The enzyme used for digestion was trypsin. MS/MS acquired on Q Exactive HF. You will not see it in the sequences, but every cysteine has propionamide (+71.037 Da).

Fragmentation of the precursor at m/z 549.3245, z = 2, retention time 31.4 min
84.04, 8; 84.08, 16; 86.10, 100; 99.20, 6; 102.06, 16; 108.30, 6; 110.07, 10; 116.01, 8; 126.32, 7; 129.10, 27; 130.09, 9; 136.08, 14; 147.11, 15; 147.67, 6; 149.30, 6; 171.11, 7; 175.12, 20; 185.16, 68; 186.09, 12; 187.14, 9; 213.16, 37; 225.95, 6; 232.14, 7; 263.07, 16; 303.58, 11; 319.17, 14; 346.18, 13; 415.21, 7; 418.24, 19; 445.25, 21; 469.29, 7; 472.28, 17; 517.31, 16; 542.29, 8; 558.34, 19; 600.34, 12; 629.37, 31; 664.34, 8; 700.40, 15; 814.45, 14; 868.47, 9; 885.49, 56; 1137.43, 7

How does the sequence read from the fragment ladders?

The precursor, m/z 549.3245 with charge state 2+, has neutral mass 1096.634 Da.

The y ladder begins at 19.018 (water plus a proton) and is read from the C-terminus:
y1 175.12: +156.10 = R
y2 232.14: +57.02 = G
y3 346.18: +114.04 = N
y4 445.25: +99.07 = V
y5 558.34: +113.09 = L/I
y6 629.37: +71.03 = A
y8 814.45: +185.08 = perhaps A + N, or G + Q (order unknown)
y9 885.49: +71.04 = A
Interval from the last y ion to the full peptide (MH+): 212.15 = perhaps L/I + V (order unknown)

That gives <gap 212.15>A<gap 185.08>ALVNGR; these steps do not settle the rest. L = Leu or Ile.

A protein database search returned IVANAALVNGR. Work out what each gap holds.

212.15: IV, 212.152 by calculation
185.08: NA, 185.080 by calculation
Calculated mass 1096.635 Da; observed 1096.634 Da.

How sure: 99%
Assigned peaks: imm(L/I) (86.10), int(VA) (171.11), y1 (175.12), a2 (185.16), int(AN) (186.09), b2 (213.16), y2 (232.14), y3 (346.18), y4 (445.25), y5 (558.34), y6 (629.37), y8 (814.45), y9-NH3 (868.47), y9 (885.49)